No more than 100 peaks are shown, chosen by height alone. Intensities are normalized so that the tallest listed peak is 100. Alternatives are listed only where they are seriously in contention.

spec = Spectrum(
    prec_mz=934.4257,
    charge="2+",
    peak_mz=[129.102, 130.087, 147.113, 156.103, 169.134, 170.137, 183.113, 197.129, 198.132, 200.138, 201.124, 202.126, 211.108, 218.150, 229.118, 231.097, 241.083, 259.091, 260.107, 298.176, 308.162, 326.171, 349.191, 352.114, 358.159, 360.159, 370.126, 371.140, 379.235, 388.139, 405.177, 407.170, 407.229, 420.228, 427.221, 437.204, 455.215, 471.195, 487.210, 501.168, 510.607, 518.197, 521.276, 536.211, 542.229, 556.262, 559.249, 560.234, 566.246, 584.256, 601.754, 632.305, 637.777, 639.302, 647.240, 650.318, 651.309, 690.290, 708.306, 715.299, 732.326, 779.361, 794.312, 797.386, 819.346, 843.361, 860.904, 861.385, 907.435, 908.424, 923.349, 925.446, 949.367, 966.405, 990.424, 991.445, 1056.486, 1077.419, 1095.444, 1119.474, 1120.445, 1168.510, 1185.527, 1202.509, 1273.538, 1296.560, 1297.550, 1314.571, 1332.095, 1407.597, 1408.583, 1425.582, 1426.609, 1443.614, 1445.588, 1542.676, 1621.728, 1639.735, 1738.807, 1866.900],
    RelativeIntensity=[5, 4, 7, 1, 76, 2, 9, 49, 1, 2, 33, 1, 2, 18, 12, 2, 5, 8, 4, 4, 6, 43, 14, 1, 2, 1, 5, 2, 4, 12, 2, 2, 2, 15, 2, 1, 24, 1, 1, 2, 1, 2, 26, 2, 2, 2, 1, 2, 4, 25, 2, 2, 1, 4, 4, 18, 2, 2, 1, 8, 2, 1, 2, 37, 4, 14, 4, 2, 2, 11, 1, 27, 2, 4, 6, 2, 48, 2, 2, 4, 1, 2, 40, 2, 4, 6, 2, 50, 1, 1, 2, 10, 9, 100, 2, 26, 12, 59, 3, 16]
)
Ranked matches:
* EVPVEEEMQFETAMAK	99%
Calculated monoisotopic mass: 1866.8380 Da | Mass error: -0.6 ppm | Share of listed intensity explained: 83% | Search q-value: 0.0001 | Neutral mass: 1866.837 Da | Order taken from the database: none
Matched peaks:
1443.614	y12
169.134	internal VP-CO
1639.735	y14
1314.571	y11
197.129	internal VP
1056.486	y9
326.171	b3
1185.527	y10
797.386	y7
201.124	a2
925.446	y8
1542.676	y13
521.276	y5
584.256	y10-H2O++
455.215	internal PVEE
650.318	y6
218.150	y2
420.228	y4
349.191	y3
1621.728	y14-H2O
229.118	b2
908.424	y8-NH3
715.299	internal PVEEEM
259.091	internal EE
147.113	y1
308.162	b3-H2O
1296.560	y11-H2O
129.102	y1-H2O
241.083	internal EE-H2O
260.107	internal MQ
130.087	y1-NH3
298.176	a3
860.904	y15-H2O++
1738.807	y15
405.177	internal QFE
170.137	internal VP-CO iso1
1168.510	y10-NH3
200.138	y2-H2O
358.159	internal VEE
907.435	y8-H2O
231.097	internal ET
632.305	y6-H2O
407.229	b4-H2O
211.108	b2-H2O
861.385	y15-NH3++
198.132	internal VP iso1
202.126	a2 iso1

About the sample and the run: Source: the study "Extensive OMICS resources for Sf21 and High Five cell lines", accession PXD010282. Organisms in this study: Spodoptera frugiperda and Trichoplusia ni. Sample details: strain: High Five; material: cells; extract: tryptic peptides, high pH reversed-phase prefractionated; method: MaxQuant Andromeda peak list, HCD FTMS. The protease used was trypsin. Fragments with a clear isotope pattern were recalculated as singly charged ions.